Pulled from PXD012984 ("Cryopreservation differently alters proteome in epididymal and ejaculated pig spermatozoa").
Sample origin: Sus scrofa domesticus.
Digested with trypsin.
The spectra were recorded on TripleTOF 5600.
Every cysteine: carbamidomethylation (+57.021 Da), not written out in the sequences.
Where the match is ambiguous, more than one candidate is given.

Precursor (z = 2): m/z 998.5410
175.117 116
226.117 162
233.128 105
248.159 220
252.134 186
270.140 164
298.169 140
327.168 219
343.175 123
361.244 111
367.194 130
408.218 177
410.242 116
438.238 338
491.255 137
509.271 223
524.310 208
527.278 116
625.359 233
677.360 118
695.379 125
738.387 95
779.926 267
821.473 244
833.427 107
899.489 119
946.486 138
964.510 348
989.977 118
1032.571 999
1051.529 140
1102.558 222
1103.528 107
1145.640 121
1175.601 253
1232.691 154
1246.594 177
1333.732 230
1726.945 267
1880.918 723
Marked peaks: 248.16 is y2 +TK | 361.24 is y3 +L | 524.31 is y4 +Y | 625.36 is y5 +T | 821.47 is y7 +PV | 1032.57 is y9 +PN | 1145.64 is y10 +L | 1232.69 is y11 +S | 1333.73 is y12 +T | 779.93 is y14^2+ +PQ | 1726.95 is y16 +PA | 899.49 is y17^2+ +A | 270.14 is b3 +TPA | 367.19 is b4 +P | 438.24 is b5 +A | 964.51 is b10 | 1175.60 is b12 +PN | 252.13 is b3-18 | 833.43 is b9-18 | 946.49 is b10-18 | 226.12 is int PQ | 327.17 is int PQT | 509.27 is int PNPVT | 527.28 is int PQTSL
Candidate: TPAPAPQTSLPNPVTYLTK
Certainty: confident
Monoisotopic mass: 1995.0677 Da
Error: -0.1 ppm
Measured neutral mass: 1995.067 Da
Residues whose order the peaks leave open: T1-P2, P6-Q7, P11-N12, P13-V14, T18-K19